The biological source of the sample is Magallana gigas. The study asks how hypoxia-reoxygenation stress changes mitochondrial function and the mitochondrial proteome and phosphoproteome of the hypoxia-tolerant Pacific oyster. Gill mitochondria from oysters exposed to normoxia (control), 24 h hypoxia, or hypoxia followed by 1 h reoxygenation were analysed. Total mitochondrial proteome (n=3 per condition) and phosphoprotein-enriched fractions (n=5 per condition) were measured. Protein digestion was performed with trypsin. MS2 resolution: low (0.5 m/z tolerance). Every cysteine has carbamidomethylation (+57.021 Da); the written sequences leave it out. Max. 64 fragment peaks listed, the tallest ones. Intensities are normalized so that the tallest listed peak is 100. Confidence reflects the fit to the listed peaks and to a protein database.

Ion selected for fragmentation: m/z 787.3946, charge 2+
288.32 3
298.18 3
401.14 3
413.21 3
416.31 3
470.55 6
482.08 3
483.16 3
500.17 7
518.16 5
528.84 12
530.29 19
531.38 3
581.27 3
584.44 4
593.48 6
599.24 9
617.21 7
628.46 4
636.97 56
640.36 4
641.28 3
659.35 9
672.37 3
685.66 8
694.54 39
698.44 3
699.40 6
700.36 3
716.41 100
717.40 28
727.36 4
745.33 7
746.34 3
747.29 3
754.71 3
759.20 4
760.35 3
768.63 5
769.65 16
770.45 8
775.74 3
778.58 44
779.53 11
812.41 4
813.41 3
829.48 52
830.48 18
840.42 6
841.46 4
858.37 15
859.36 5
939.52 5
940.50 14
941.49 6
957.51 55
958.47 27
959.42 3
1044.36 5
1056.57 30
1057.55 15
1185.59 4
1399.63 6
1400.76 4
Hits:
1. GEDSEVQIGENKLR (confidence 99%)
Formula: C64H108N20O26 | Calculated monoisotopic mass: 1572.7744 Da | Mass error: +0.2 ppm | Share of listed intensity explained: 85% | Backbone bonds with an ion: 12 of 13 | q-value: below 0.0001 | Order not fixed by the main ion series: G1-E2
Annotation:
716.41 → y6
636.97 → y11^2
957.51 → y8
829.48 → y7
778.58 → precursor-H2O^2
694.54 → y12^2
1056.57 → y9
717.40 → y6 isotope
958.47 → y8 isotope
530.29 → y4
830.48 → y7 isotope
1057.55 → y9 isotope
858.37 → b8
940.50 → y8-NH3
528.84 → y9^2
659.35 → y5
599.24 → b6-H2O
617.21 → b6
745.33 → b7
500.17 → b5-H2O
1399.63 → b13
840.42 → b8-H2O
699.40 → y6-NH3
593.48 → y10^2
941.49 → y8-NH3 isotope
518.16 → b5
1044.36 → b10
939.52 → y8-H2O
859.36 → b8 isotope
727.36 → b7-H2O
1185.59 → y10
1400.76 → b13 isotope
812.41 → y7-NH3
288.32 → y2
531.38 → y4 isotope
700.36 → y6-NH3 isotope
416.31 → y3
698.44 → y6-H2O
746.34 → b7 isotope